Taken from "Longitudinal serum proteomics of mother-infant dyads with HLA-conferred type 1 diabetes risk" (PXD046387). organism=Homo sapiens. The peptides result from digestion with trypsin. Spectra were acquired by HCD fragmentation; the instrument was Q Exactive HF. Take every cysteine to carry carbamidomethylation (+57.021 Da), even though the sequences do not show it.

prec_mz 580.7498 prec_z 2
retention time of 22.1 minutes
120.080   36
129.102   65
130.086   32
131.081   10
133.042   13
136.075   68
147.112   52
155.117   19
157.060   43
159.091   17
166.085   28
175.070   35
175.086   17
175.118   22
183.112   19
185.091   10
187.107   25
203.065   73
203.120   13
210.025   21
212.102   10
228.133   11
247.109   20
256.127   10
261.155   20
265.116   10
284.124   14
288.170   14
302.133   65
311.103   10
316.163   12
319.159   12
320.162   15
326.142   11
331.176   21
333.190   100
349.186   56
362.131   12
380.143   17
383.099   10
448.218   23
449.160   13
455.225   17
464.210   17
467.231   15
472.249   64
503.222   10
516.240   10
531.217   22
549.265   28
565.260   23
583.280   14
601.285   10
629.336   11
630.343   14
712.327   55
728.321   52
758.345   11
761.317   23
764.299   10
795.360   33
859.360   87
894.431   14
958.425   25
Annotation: 147.11 y1 +K | 333.19 y2 +W | 448.22 y3 +D | 549.27 y4 +T | 712.33 y5 +Y | 859.36 y6 +M[Oxidation] | 958.43 y7 +V | 203.07 b2 +SD | 302.13 b3 +V | 129.10 y1-H2O | 130.09 y1-NH3 | 316.16 y2-NH3 | 795.36 y6-CH4SO | 894.43 y7-CH4SO | 284.12 b3-H2O | 175.07 a2 | 247.11 internal-VM[Oxidation] | 265.12 internal-YT | 311.10 internal-M[Oxidation]Y | 362.13 internal-YTD-H2O | 380.14 internal-YTD | 136.08 immonium Y | 159.09 immonium W
Peptide: SDVM[Oxidation]YTDWK
How sure: firm
Chemical formula: C51H73N11O18S
Calculated monoisotopic mass: 1159.4856 Da
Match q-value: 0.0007
Source protein: Alpha-1-acid glycoprotein 2 (ORM2, P19652)
Species: Homo sapiens
Observed mass: 1159.485 Da
Order taken from the database: S1-D2